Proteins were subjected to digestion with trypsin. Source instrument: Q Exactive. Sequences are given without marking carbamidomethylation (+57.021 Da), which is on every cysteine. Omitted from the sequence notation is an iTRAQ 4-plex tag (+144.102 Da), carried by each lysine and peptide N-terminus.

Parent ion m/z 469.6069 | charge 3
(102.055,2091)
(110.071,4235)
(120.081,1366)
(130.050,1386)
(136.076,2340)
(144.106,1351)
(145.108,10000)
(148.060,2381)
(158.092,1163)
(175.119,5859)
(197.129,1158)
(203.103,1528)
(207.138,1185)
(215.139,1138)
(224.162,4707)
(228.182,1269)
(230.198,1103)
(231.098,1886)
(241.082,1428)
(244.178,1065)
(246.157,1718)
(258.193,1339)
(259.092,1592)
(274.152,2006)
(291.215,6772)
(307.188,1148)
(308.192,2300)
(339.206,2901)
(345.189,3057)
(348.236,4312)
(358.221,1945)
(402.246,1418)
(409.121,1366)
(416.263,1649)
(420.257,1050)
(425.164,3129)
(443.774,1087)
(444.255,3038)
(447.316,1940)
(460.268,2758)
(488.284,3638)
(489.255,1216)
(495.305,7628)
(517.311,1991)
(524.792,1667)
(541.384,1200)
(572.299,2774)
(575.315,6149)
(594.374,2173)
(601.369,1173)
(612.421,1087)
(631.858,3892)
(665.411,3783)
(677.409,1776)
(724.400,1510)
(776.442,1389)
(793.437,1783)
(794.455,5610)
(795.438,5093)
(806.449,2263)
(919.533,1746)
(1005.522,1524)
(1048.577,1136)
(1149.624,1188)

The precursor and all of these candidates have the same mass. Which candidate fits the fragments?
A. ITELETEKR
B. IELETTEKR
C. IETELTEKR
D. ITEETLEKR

Answer: A
The counts of b and y ions that match are 15 for A, 8 for B, 11 for C and 11 for D.

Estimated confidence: very high, 99%
Ion assignments: whole tag 145.108; y8++ 575.315; y1 175.119; y2++ 224.162; b3 488.284; y4++ 339.206; y6++ 460.268; y5 806.449; immonium E 102.055; y2 447.316; y4 677.409; y6 919.533; y7++ 524.792; b1 258.193; y8 1149.624; b4 601.369; y1-NH3 158.092; y7 1048.577; a1 230.198